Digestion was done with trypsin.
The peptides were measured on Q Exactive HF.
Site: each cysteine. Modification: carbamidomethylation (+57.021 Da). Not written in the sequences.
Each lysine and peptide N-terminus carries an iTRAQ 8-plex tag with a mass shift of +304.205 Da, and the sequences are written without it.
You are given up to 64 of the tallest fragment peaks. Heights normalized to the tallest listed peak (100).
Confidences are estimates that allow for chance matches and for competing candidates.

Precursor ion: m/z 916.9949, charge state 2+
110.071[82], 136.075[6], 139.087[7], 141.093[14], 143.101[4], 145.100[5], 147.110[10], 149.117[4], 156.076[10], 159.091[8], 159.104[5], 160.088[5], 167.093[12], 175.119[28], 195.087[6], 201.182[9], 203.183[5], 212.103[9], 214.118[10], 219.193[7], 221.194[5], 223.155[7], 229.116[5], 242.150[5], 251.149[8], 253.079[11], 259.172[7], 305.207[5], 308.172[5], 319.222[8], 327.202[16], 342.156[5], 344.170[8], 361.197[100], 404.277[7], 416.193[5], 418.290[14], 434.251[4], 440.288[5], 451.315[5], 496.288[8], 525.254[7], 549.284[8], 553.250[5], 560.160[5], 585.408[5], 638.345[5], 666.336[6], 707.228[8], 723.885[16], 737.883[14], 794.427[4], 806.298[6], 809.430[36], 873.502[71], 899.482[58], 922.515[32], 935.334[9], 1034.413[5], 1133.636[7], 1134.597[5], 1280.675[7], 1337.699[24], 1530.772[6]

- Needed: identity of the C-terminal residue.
  That is valine (V).

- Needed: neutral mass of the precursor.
  A neutral mass of 1831.975 Da follows from (m/z − 1.00728) × 2.

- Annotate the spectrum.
  110.071 → imm H
229.116 → y2-NH3
308.172 → GHI internal
342.156 → FGH internal
404.277 → b1
416.193 → PNFG internal
496.288 → y4
553.250 → PNFGH internal
666.336 → PNFGHI internal
737.883 → b10++
794.427 → b11++
809.430 → b4
922.515 → b5
1280.675 → b8
1337.699 → b9

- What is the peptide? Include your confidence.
  VFEELPNFGHIQV (firm, 99%)

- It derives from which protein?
  Hemocyanin (C7M84_003447, A0A3R7N5I8), residues 574 to 586.

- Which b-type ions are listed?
  b1, b4, b5, b8, b9, b10 and b11.